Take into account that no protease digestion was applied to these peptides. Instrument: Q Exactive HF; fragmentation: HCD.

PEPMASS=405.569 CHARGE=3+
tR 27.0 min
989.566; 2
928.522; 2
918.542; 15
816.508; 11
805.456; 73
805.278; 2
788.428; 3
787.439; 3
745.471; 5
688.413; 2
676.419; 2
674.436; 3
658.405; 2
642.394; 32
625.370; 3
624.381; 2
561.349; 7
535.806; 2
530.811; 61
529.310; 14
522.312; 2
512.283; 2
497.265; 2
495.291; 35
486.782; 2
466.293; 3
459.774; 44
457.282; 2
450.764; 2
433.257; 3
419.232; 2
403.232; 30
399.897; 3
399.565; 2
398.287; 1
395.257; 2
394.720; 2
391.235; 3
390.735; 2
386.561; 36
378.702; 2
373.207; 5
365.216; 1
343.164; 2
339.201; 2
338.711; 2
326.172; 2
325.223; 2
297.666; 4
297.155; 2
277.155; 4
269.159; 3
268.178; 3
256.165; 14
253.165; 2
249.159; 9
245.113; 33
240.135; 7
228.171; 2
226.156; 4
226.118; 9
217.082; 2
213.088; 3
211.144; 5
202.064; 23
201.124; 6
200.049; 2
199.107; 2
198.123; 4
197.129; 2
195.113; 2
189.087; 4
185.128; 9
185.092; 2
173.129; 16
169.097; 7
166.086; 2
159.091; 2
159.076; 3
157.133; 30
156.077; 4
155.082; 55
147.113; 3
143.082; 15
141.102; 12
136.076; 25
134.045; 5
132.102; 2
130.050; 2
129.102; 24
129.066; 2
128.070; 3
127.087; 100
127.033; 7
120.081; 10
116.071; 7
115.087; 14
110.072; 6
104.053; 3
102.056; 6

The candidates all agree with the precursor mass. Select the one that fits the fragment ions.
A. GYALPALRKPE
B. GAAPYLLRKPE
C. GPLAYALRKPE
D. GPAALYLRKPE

Option D: GPAALYLRKPE.

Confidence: 99%
Annotated peaks:
  127.09 a2
  805.46 y6
  530.81 y9++
  155.08 b2
  459.77 y7++
  386.56 y10+++
  495.29 y8++
  245.11 y2
  642.39 y5
  157.13 int. AL-CO
  403.23 y6++
  136.08 Y immonium
  918.54 y7
  143.08 int. AA
  256.17 int. AAL
  115.09 int. AA-CO
  529.31 y4
  141.10 int. PA-CO
  185.13 int. AL
  226.12 b3
  249.16 int. LY-CO
  169.10 int. PA
  240.14 int. PAA
  561.35 int. YLRK
  102.06 E immonium
  373.21 y3
  277.16 int. LY
  226.16 int. KP
  198.12 a3
  433.26 int. YLR
  788.43 y6-NH3
  787.44 y6-H2O
  399.90 prec-NH3+++
  269.16 a4
  625.37 y5-NH3
  419.23 int. AALY
  394.72 y6-NH3++
  624.38 y5-H2O
  450.76 y7-H2O++
  297.16 b4
  512.28 y4-NH3
  399.57 prec-H2O+++
  130.05 y1-H2O
  486.78 y8-NH3++
  398.29 int. LRK